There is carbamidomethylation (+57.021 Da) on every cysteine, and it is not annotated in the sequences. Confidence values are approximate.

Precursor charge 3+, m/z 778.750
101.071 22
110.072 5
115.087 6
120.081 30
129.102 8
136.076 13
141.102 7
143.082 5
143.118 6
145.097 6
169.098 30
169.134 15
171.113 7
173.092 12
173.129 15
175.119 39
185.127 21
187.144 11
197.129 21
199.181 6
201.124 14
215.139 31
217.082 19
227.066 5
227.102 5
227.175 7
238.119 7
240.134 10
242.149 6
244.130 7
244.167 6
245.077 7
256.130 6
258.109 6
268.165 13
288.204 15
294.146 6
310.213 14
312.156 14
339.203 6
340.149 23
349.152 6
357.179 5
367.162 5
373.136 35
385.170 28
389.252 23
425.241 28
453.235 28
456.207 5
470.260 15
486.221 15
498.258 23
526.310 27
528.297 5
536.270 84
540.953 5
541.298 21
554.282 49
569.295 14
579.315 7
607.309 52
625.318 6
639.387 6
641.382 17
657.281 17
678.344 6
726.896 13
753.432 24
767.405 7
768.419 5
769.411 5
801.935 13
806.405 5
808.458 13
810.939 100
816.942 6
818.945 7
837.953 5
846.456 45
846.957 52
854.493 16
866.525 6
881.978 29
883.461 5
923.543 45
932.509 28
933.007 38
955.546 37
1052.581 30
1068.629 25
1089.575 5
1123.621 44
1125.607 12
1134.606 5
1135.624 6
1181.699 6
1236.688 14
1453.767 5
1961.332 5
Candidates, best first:
- QDLLTAAPASEIAEGLNLHTIR as its M+1 isotope [0.55]
- Q[+0.9840]DLLTAAPASEIAEGLNLHTIR [0.30]
A deamidated peptide is hard to tell from a heavier isotope of the unmodified one.
Protein's organism: Homo sapiens; Neutral mass: 2333.228 Da (M+1 peak)
Annotated peaks under the best match:
101.071  a(1)
110.072  imm H
175.119  y(1)
227.066  b(2)-NH3
238.119  internal PAS-H2O
240.134  internal AAP
244.130  internal TAA
256.130  internal PAS
258.109  internal AEG
288.204  y(2)
340.149  b(3)-NH3
357.179  b(3)
385.170  internal PASE
389.252  y(3)
453.235  b(4)-NH3
470.260  b(4)
498.258  internal PASEI
526.310  y(4)
554.282  b(5)-NH3
569.295  internal PASEIA
625.318  b(6)-NH3
639.387  y(5)
726.896  y(13)++
753.432  y(6)
801.935  y(15)-H2O++
810.939  y(15)++
837.953  y(16)-NH3++
846.456  y(16)++
846.957  y(16)++ isotope
866.525  y(7)
881.978  y(17)++
923.543  y(8)
932.509  y(18)++
933.007  y(18)++ isotope
1052.581  y(9)
1123.621  y(10)
1236.688  y(11)

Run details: The biological source of the sample is Homo sapiens. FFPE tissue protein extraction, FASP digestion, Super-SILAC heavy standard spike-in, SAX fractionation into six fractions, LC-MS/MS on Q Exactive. Recorded for this sample: material: prostate tissue, formalin-fixed paraffin-embedded; method: Super-SILAC spike-in standard, SAX fractionation, Q Exactive; extract: whole cell protein extract, FASP digest. Cleaved with trypsin. The experiment used HCD for fragmentation.